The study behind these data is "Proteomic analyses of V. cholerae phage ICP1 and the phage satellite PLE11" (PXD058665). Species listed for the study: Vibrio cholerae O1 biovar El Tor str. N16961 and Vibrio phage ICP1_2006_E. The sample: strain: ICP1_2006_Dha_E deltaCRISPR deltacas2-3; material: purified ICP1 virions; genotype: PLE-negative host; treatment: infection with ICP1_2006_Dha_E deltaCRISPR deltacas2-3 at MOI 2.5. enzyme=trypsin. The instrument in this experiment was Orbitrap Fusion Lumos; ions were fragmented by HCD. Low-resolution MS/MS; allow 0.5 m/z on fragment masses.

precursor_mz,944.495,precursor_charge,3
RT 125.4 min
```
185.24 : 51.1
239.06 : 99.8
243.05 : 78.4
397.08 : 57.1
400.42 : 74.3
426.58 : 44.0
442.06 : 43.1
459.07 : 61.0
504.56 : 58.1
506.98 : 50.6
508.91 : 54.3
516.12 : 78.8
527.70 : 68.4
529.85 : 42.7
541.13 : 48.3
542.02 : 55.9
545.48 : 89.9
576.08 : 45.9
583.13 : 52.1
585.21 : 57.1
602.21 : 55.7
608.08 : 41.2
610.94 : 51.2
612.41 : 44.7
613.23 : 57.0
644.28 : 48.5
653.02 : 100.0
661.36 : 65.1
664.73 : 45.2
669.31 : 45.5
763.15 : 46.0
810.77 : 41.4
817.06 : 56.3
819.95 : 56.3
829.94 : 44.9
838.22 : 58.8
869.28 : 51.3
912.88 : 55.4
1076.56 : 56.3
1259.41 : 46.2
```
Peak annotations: -
Peptide: no peptide assigned